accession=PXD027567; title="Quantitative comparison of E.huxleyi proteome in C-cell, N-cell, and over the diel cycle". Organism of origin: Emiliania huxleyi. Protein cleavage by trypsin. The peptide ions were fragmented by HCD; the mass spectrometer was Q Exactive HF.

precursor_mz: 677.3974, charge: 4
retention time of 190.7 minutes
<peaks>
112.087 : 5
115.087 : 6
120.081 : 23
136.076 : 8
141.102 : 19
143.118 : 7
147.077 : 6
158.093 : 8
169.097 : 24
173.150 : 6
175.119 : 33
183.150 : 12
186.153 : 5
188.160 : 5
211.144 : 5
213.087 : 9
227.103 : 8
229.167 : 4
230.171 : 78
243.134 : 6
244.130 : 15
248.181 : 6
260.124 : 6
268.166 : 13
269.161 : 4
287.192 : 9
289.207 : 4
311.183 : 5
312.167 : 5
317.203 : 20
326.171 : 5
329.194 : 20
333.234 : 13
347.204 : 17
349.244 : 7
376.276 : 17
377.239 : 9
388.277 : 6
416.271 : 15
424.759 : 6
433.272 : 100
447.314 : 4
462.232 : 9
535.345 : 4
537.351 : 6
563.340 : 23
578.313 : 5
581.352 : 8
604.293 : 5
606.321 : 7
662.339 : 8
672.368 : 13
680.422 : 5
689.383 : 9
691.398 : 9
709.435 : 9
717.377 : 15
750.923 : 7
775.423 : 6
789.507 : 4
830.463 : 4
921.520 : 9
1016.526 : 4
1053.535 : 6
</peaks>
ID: (+229.16)-SVFIIGATNRPDIIDPAVLRPGR
Estimated probability: 90%
Formula: C119[13C]4H205N34[15N]O33 | Intensity explained: 54% | From protein: Cell division cycle protein 48 (EMIHUDRAFT_439359, R1B302) | Neutral mass: 2705.560 Da | Order taken from the database: G6-D12, I13-D15, P16-R20, P21-G22
Annotated peaks: 175.12 [y1] | 329.19 [y3] | 433.27 [y8++] | 317.20 [b1] | 416.27 [b2] | 563.34 [b3] | 789.51 [b5] | 750.92 [b12++] | 921.52 [b15++] | 158.09 [y1-NH3] | 311.18 [y3-H2O] | 312.17 [y3-NH3] | 581.35 [y5-NH3] | 680.42 [y6-NH3] | 424.76 [y8-NH3++] | 289.21 [a1] | 388.28 [a2] | 535.35 [a3] | 268.17 [int PAV] | 326.17 [int PDI] | 537.35 [int PAVLR] | 112.09 [immonium R-NH3] | 120.08 [immonium F] | 230.17 [tag ion]